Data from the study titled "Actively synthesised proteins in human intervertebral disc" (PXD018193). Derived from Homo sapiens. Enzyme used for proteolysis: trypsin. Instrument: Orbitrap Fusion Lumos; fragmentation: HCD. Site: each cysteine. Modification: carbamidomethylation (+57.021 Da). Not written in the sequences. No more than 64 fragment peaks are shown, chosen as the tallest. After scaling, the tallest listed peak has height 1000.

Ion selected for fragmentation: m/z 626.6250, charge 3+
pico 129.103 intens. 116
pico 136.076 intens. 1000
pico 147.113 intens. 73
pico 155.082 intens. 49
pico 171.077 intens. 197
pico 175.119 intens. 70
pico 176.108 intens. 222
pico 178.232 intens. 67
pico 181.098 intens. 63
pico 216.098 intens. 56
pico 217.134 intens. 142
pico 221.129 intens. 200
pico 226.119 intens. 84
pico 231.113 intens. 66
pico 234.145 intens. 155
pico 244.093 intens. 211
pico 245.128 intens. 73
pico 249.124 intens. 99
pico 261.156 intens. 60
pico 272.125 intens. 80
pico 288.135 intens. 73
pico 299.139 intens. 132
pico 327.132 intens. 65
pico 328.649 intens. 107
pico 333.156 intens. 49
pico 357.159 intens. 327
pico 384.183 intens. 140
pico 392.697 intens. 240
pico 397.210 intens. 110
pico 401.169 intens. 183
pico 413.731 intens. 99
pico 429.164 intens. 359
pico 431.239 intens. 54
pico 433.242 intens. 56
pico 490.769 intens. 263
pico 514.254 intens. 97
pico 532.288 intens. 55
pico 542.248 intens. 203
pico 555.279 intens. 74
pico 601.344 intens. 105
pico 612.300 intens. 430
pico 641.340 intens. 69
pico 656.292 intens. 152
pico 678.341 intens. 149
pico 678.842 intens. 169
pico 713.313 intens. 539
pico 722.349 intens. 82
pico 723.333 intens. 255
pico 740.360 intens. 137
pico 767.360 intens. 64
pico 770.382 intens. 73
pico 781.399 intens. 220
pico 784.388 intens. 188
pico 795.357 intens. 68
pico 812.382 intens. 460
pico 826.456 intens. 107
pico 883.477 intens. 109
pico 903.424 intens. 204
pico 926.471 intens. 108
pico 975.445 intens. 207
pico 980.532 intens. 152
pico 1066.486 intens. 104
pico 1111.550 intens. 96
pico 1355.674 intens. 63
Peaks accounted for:
ion	m/z
y1+ +K	147.113
y2+ +N	261.156
y4+ +TA	433.242
y6+ +HA	641.340
y7+ +E	770.382
y9+ +GV	926.471
y11+ +GQ	1111.550
y13+ +PF	1355.674
y13++	678.341
b2+ +FT	249.124
y1-H2O+	129.103
b2-H2O+	231.113
b3-H2O+	288.135
a2+	221.129
y13++ isotope	678.842
Plausible peptides:
  FTGSQ(+0.98)PFGQGVEHATANK picked at isotope +1 (85%)
Modified residues: deamidation on Q5
Intensity explained: 15%
Protein: Thrombospondin-1 (THBS1, P07996)
Organism: Homo sapiens